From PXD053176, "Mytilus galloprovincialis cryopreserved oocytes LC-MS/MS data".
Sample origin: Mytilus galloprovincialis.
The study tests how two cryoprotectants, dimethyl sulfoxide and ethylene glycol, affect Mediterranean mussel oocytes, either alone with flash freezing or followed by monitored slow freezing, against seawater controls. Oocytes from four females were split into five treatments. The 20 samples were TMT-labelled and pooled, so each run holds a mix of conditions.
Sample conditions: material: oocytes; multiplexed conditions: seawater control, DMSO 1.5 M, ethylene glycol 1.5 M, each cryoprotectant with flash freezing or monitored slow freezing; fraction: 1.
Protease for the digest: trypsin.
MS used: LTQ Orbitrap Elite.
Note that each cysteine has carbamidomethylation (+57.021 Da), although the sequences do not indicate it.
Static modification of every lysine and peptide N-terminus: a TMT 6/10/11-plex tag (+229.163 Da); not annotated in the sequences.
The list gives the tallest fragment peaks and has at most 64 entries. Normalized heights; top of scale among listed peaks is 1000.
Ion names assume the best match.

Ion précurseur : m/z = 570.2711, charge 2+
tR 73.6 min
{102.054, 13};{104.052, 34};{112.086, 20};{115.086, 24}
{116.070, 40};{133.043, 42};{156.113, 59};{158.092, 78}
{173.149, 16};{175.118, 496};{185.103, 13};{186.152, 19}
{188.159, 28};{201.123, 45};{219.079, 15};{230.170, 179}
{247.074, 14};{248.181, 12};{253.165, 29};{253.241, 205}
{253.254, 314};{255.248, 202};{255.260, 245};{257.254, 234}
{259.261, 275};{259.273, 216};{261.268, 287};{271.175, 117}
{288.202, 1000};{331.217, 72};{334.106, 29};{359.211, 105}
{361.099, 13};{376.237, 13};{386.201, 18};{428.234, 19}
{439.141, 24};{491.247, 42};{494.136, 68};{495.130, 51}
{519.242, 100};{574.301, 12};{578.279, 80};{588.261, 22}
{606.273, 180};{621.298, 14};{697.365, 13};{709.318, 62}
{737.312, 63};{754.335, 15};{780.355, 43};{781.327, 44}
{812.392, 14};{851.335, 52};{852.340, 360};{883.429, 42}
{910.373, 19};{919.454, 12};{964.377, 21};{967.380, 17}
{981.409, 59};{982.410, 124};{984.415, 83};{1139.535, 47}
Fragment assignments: 175.118 y1, 288.202 y2, 621.298 y5, 781.327 y6, 359.211 b1, 519.242 b2, 606.273 b3, 737.312 b4, 852.340 b5, 158.092 y1-NH3, 271.175 y2-NH3, 386.201 y3-NH3, 588.261 b3-H2O, 331.217 a1, 491.247 a2, 578.279 a3, 709.318 a4, 1139.535 parent, 219.079 SM internal, 247.074 MD internal, 334.106 SMD internal, 494.136 CSMD internal, 102.054 Imm-E, 104.052 Imm-M, 112.086 Imm-R-NH3, 133.043 Imm-C(cam), 230.170 cleaved tag
Best hit: ECSMDIR (confidence 0.98)
PTMs: only the fixed ones
Molecular formula: C42[13C]4H79N12[15N]O16S2
Calculated monoisotopic mass: 1138.5314 Da
Mass error: -3.3 ppm
Intensity explained: 53%
Bond coverage: 6 of 6
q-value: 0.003
Source protein: Golgi apparatus protein 1 (MGAL_10B091160, A0A8B6HJY5)
Protein positions: 944-950
Species: Mytilus galloprovincialis
Neutral mass: 1138.528 Da
Order taken from the database: none